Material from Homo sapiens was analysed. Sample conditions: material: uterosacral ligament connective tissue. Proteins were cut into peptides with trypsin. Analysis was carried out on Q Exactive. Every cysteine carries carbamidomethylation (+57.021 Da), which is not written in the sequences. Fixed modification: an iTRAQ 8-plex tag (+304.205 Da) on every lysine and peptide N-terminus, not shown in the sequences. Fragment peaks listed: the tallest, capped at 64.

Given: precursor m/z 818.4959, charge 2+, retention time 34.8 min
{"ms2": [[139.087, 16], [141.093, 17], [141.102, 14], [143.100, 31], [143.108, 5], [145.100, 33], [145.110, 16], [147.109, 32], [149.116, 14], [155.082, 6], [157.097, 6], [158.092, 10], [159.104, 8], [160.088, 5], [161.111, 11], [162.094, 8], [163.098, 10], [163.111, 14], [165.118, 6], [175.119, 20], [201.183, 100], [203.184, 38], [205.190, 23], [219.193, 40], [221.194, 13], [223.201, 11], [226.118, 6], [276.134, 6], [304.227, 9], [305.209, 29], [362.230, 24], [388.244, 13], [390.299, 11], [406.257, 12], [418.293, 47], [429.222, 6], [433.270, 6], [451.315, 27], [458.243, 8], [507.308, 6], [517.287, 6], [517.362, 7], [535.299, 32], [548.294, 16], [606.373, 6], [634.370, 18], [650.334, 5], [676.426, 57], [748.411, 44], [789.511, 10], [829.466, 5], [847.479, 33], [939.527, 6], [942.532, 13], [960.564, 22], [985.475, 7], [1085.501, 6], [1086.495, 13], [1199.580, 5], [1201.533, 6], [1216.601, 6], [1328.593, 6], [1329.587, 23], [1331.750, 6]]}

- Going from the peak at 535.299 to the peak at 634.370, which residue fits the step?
  Measured gap 99.071 versus residue mass 99.068: a match to valine (V).

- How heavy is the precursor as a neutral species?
  Take the m/z, subtract 1.00728, multiply what remains by 2, and you get 1634.977 Da.

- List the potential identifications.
  TEVNVLPGAK
Confidence: 0.99

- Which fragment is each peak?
  y1 = 451.315, y4 = 676.426, y5 = 789.511, b1 = 406.257, b2 = 535.299, b3 = 634.370, b4 = 748.411, b5 = 847.479, b6 = 960.564, b2-H2O = 517.287, b5-H2O = 829.466, a2 = 507.308, a3 = 606.373, internal PGA = 226.118, whole tag = 305.209

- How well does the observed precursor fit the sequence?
  Error -2.7 ppm vs. calculated m/z 818.4981.

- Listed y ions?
  y1, y4 and y5.